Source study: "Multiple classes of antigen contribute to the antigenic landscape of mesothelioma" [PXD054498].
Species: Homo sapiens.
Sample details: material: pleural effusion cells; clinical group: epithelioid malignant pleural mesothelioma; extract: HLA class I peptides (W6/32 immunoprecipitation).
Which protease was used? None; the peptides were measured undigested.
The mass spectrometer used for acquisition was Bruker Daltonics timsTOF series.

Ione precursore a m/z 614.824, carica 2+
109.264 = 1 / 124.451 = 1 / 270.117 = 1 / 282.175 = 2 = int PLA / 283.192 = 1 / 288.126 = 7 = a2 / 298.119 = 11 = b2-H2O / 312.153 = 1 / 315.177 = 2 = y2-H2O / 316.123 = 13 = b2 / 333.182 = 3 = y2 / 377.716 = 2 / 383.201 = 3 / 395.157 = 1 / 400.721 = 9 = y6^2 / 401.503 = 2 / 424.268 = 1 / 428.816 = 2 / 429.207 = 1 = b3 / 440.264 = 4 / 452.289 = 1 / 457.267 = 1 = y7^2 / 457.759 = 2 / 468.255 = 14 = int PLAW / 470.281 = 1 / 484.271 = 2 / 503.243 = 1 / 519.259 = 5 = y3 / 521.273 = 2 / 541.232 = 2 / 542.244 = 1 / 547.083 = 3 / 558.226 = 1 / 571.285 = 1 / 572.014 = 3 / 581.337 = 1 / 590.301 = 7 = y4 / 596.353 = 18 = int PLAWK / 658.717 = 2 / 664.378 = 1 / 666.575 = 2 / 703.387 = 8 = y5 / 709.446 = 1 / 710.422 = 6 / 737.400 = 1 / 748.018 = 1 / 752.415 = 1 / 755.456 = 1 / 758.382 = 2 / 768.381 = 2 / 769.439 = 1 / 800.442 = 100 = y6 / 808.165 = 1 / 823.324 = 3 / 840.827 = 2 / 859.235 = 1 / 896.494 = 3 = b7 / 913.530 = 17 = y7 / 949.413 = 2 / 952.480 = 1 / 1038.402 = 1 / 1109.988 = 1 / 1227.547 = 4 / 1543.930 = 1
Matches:
#1 EWIPLAWKW [confident]
Share of listed intensity explained: 73%
Cleavages seen: 6 of 8
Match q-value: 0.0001
Species: Homo sapiens
Order not fixed by the main ion series: E1-W2, K8-W9